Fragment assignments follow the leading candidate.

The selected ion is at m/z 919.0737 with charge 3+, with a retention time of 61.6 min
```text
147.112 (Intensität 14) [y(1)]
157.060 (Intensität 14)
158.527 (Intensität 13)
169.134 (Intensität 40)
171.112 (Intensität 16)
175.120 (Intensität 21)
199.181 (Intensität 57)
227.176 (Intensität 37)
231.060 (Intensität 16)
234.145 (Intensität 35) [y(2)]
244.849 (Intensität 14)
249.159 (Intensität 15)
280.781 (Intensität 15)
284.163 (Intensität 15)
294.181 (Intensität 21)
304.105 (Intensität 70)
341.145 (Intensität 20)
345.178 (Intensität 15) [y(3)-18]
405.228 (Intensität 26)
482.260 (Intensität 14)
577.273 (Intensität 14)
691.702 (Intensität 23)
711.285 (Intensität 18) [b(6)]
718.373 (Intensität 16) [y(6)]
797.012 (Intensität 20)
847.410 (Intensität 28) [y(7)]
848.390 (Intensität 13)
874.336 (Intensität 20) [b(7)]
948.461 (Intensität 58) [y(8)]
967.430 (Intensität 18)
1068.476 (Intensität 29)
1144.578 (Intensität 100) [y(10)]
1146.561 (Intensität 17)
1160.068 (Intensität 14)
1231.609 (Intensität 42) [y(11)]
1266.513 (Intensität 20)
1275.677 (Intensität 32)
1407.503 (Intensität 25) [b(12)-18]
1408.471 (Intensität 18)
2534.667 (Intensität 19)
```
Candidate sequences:
- DSGQWHYFDDSSVSPVTENQIESK, probability 90%
Modified residues: none
Calculated mass: 2754.2045 Da
Share of listed intensity explained: 36%
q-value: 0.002
Species: Bos taurus
Precursor neutral mass: 2754.199 Da

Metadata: Taxonomy: Bos taurus. Experimental condition: material: anterior pituitary; time: 21 weeks of age. The peptides come from proteins digested with trypsin. Mass spectrometer: Q Exactive HF. Fragmentation method: HCD.